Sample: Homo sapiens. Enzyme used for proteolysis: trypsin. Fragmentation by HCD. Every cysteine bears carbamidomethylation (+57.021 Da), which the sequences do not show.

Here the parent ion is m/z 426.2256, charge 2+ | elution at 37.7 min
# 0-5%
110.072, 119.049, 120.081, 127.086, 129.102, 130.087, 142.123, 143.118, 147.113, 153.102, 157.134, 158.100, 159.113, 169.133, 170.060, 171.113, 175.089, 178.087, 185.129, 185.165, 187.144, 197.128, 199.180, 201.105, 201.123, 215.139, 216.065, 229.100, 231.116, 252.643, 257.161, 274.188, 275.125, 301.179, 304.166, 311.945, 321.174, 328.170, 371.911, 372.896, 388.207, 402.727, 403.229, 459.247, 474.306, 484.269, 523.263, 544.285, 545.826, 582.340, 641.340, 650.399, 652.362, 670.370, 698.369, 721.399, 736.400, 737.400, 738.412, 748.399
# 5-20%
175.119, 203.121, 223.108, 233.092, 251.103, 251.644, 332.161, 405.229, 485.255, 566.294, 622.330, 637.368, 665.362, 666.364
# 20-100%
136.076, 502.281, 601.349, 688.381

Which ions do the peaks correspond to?
175.119  y1 +R
274.188  y2 +V
405.229  y3 +M
502.281  y4 +P
251.644  y4^2
601.349  y5 +V
301.179  y5^2
688.381  y6 +S
251.103  b2 +YS
257.161  y2-17
484.269  y4-18
485.255  y4-17
670.370  y6-18
233.092  b2-18
332.161  b3-18
223.108  a2
169.133  internal VP-28
197.128  internal VP
201.105  internal PM-28
203.121  internal MV-28
229.100  internal PM
231.116  internal MV
328.170  internal VPM
136.076  imm. Y

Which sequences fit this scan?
{"YSVPMVR": 0.99}

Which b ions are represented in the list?
b2.

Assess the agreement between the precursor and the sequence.
Theoretical m/z 426.2258; mass error -0.5 ppm.

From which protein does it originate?
Mediator of RNA polymerase II transcription subunit 12-like protein (MED12L, Q86YW9), residues 149 to 155.

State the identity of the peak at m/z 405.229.
m/z 405.229 is y3: the last 3 residues (MVR), charge 1+.